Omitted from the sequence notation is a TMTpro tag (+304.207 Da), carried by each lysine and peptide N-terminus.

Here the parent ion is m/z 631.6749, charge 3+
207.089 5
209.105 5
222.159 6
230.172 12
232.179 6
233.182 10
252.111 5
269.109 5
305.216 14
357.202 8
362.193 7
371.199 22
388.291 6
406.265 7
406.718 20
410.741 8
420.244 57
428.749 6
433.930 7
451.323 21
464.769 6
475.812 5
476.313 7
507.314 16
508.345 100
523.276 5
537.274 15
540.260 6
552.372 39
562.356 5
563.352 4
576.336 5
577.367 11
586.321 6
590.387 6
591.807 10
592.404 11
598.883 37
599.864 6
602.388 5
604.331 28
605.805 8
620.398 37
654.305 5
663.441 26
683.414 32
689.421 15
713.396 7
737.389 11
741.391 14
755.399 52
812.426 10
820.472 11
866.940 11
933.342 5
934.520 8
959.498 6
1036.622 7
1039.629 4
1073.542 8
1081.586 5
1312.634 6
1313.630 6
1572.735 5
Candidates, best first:
* DPSHAFNHMTK | 99%
PTMs: only the fixed ones | Molecular formula: C71[13C]14H131N19[15N]4O23S | Calculated monoisotopic mass: 1891.9860 Da | Matched intensity: 43% | Bond coverage: 9 of 10 | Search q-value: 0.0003 | Stretches of unproven order: P2-S3
Fragment assignments:
451.32 → y1
552.37 → y2
683.41 → y3
820.47 → y4
410.74 → y4 2+
934.52 → y5
1081.59 → y6
737.39 → y10 2+
420.24 → b1
604.33 → b3
741.39 → b4
371.20 → b4 2+
812.43 → b5
406.72 → b5 2+
959.50 → b6
1073.54 → b7
537.27 → b7 2+
605.81 → b8 2+
586.32 → b3-H2O
362.19 → b4-H2O 2+
576.34 → a3
713.40 → a4
540.26 → int PSHAF
654.31 → int PSHAFN
305.22 → tag ion

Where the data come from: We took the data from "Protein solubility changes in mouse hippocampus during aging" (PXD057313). Organism of origin: Mus musculus. Sample conditions: run type: fraction series; material: hippocampus; fraction: 1. Digestion was done with trypsin. The measurements used Orbitrap Exploris 480 as the mass spectrometer and HCD for fragmentation.